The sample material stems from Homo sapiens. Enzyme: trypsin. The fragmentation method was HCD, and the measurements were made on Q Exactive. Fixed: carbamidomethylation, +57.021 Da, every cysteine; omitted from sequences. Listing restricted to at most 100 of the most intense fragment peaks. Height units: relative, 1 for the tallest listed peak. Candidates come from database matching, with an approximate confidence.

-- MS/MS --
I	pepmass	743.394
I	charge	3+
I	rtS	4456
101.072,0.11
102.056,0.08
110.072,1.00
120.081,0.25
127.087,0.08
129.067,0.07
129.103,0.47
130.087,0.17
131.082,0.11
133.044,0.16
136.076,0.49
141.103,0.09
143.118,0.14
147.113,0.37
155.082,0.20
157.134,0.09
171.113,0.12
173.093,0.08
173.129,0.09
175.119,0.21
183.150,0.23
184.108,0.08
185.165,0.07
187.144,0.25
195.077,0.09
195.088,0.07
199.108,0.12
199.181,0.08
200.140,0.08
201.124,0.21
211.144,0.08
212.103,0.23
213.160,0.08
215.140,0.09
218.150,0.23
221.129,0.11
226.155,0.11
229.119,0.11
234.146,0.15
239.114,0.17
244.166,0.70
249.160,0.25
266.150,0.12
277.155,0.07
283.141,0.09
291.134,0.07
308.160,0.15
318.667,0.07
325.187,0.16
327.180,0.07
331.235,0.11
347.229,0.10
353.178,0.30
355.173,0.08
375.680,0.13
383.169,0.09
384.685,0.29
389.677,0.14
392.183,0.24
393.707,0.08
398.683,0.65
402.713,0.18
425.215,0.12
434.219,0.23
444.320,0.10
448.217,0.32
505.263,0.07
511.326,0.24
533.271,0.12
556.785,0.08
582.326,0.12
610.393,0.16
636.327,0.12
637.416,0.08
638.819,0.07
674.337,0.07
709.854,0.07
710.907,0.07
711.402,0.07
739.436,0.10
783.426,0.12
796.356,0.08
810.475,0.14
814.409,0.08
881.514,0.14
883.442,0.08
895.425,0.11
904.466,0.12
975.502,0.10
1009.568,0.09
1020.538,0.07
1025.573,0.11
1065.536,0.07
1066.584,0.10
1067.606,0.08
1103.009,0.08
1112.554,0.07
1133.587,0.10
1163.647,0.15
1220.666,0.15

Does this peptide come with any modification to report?
Nope.

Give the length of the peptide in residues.
Residue count: 22.

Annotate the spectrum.
147.113 [y1 +K], 244.166 [y2 +P], 511.326 [y5 +GPL], 610.393 [y6 +V], 739.436 [y7 +E], 810.475 [y8 +A], 881.514 [y9 +A], 1009.568 [y11 +GA], 1066.584 [y12 +G], 1163.647 [y13 +P], 582.326 [y13++], 1220.666 [y14 +G], 239.114 [b2 +HT], 636.327 [b5 +LFH], 318.667 [b5++], 796.356 [b6 +C], 398.683 [b6++], 895.425 [b7 +V], 448.217 [b7++], 1065.536 [b9 +LG], 533.271 [b9++], 638.819 [b12++ +PGG], 674.337 [b13++ +A], 709.854 [b14++ +A], 129.103 [y1-H2O], 130.087 [y1-NH3], 226.155 [y2-H2O], 389.677 [b6-H2O++], 212.103 [internal GPG], 283.141 [internal PGGA], 325.187 [internal LGPG], 425.215 [internal PGGAAA], 102.056 [imm E], 110.072 [imm H], 120.081 [imm F], 133.044 [imm C(cam)]

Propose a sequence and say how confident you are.
HTLFHCVLGPGGAAAEVGPLPK
Assignment confidence: 99%

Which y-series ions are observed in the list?
y1, y2, y5, y6, y7, y8, y9, y11, y12, y13 and y14.

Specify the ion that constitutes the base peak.
m/z 110.072: imm H, the immonium ion of histidine.

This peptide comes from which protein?
Inositol 1,4,5-trisphosphate receptor-interacting protein-like 2 (ITPRIPL2, Q3MIP1), residues 449 to 470.

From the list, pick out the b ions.
b2, b5, b6, b7, b9, b12, b13 and b14.